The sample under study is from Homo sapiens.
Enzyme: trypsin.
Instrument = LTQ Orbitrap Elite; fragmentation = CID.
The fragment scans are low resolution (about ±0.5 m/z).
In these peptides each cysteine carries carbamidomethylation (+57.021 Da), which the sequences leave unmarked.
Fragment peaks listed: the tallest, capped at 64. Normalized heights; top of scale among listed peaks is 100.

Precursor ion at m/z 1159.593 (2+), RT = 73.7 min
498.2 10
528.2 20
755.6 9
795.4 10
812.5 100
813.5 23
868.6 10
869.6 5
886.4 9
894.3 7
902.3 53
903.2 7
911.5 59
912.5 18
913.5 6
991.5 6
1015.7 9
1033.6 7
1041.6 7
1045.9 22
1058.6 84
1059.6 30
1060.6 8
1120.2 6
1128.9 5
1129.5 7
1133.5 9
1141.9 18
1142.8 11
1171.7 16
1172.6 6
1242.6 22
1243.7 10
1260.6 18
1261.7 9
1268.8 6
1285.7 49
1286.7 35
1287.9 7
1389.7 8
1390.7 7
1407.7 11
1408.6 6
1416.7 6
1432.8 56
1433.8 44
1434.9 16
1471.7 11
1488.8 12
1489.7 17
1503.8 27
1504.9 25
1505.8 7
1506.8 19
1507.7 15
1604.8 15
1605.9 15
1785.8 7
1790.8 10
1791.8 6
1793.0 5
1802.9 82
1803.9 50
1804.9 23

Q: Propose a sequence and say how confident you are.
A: VEGTEPTTAFNLFVGNLNFNK(+6) (high)

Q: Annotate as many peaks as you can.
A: y7 812.5 | y9 1058.6 | y16 1802.9 | y8 911.5 | y12 1432.8 | y16^2+ 902.3 | y16 13C 1803.9 | y11 1285.7 | y12 13C 1433.8 | y11 13C 1286.7 | y9 13C 1059.6 | y13 1503.8 | y13 13C 1504.9 | y7 13C 813.5 | y19^2+ 1045.9 | b12-18 1242.6 | y4 528.2 | b14 1506.8 | y8 13C 912.5 | b12 1260.6 | b14-17 1489.7 | y10 1171.7 | y14 1604.8 | y14 13C 1605.9 | b14 13C 1507.7 | b14-18 1488.8 | b13 1407.7 | b5-18 498.2 | b12-18 13C 1243.7 | y7-17 795.4 | b17 1790.8 | b9 886.4 | b12 13C 1261.7 | y6 755.6 | b13-18 1389.7 | b10 1033.6 | b11-18 1129.5 | y16-17 1785.8 | y9-17 1041.6 | b17 13C 1791.8 | y10 13C 1172.6 | b13 13C 1408.6